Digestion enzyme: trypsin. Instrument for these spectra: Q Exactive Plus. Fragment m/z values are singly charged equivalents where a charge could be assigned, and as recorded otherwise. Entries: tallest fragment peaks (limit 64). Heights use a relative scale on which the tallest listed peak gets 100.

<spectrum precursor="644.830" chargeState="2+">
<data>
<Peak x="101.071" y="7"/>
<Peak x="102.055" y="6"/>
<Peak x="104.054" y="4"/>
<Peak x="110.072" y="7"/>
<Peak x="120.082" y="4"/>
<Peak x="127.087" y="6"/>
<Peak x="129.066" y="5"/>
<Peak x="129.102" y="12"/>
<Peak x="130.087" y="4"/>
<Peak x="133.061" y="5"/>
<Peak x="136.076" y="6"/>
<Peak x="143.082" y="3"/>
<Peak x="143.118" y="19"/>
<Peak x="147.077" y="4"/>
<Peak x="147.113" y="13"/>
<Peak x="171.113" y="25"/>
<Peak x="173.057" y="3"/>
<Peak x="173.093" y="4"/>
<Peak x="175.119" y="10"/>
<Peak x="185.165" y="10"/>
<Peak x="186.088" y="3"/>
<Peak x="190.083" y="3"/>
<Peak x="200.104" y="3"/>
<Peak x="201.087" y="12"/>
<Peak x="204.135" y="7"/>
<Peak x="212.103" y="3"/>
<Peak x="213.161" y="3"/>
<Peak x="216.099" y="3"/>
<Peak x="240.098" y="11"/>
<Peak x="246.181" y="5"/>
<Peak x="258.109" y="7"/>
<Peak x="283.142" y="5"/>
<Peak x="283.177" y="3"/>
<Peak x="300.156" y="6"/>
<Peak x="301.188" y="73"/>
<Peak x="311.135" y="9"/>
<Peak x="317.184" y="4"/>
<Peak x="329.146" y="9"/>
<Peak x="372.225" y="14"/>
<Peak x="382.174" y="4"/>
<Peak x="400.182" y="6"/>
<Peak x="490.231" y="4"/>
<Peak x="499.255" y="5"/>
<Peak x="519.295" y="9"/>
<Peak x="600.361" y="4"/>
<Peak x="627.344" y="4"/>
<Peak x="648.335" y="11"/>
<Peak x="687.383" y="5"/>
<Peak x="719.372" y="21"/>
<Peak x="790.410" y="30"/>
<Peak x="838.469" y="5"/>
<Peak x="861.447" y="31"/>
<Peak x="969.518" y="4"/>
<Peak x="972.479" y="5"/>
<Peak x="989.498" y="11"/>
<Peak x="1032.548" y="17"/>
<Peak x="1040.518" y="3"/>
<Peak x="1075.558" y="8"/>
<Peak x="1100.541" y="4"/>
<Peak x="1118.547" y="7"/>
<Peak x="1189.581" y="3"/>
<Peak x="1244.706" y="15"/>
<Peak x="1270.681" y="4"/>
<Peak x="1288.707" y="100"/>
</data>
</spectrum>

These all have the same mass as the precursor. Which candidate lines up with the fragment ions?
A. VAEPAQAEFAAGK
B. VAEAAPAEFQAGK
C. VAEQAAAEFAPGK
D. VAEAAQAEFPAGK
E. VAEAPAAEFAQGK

Choice C, VAEQAAAEFAPGK.

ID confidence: 98%
Marked peaks:
y1: 147.113
y2: 204.135
y3: 301.188
y4: 372.225
y5: 519.295
y6: 648.335
y7: 719.372
y8: 790.410
y9: 861.447
y10: 989.498
y11: 1118.547
y12: 1189.581
b2: 171.113
b3: 300.156
b5: 499.255
y1-H2O: 129.102
y1-NH3: 130.087
y3-H2O: 283.177
y10-NH3: 972.479
y11-H2O: 1100.541
a2: 143.118
int(AA): 143.082
int(AE-CO): 173.093
int(QA): 200.104
int(AE): 201.087
int(EQ-H2O): 240.098
int(EQ): 258.109
int(AEQ-H2O): 311.135
int(AEQ): 329.146
int(AEQA): 400.182
immonium Q: 101.071
immonium E: 102.055
immonium F: 120.082